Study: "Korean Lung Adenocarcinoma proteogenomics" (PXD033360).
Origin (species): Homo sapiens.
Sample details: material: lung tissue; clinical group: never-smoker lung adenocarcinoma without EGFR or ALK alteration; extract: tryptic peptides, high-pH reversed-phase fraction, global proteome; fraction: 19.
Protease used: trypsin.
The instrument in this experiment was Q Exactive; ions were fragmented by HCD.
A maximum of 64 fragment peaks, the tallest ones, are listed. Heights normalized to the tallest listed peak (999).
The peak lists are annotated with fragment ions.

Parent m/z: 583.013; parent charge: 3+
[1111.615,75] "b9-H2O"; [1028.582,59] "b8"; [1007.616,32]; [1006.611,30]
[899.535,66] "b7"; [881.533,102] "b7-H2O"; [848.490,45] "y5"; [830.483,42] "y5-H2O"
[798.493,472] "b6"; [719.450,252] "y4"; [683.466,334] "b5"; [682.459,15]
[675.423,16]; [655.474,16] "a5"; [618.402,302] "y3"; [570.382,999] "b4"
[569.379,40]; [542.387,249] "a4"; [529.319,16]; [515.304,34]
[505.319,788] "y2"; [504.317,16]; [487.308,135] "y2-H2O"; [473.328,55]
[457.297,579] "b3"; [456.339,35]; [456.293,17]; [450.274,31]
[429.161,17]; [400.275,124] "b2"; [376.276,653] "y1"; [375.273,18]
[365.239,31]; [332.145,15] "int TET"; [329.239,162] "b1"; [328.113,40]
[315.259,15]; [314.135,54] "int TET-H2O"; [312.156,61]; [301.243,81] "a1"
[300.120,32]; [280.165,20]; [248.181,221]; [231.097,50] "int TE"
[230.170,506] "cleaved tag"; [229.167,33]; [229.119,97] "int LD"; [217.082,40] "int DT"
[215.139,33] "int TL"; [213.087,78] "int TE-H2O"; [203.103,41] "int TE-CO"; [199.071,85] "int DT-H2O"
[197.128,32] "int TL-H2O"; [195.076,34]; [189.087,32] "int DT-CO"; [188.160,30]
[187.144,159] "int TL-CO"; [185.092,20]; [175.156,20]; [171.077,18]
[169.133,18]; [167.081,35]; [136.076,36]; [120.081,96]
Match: [+229.1629]-VAGILDTETLEK[+229.1629] [99%]
Elemental formula: C72[13C]8H137N15[15N]2O25
Calculated monoisotopic mass: 1746.0181 Da
Intensity explained: 86%
Bond coverage: 11 of 11
Species: Homo sapiens
Measured neutral mass: 1746.017 Da
Termini: one end was not made by the enzyme
Stretches of unproven order: none